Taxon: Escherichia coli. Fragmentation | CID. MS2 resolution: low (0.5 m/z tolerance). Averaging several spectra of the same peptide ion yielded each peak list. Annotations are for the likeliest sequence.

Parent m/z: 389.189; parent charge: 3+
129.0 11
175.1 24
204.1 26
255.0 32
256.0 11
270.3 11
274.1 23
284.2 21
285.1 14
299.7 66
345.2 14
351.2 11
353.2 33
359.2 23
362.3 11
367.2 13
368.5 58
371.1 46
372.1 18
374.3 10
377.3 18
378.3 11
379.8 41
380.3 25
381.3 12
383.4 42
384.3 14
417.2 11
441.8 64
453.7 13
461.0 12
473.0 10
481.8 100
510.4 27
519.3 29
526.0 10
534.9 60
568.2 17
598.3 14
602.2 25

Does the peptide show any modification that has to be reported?
No.

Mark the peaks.
204.1: y2 +GK; 598.3: y5 +HQE; 299.7: y5²⁺; 368.5: y6²⁺ +H; 441.8: y7²⁺ +F; 534.9: y8²⁺ +W; 284.2: b2 +PW; 568.2: b4 +FH; 353.2: b5²⁺ +H; 417.2: b6²⁺ +Q; 481.8: b7²⁺ +E; 510.4: b8²⁺ +G; 383.4: precursor-H2O³⁺

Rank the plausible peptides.
PWFHHQEGK - 99%

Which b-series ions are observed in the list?
b2, b4, b5, b6, b7 and b8.

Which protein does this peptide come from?
Glycerophosphodiester phosphodiesterase, periplasmic (glpQ, P09394), residues 175 to 183.

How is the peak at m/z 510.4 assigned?
The ion b8²⁺ gives the peak at m/z 510.4; it corresponds to the first 8 residues (PWFHHQEG), charge 2+.

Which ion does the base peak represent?
m/z 481.8 corresponds to b7²⁺, i.e. the first 7 residues (PWFHHQE), charge 2+.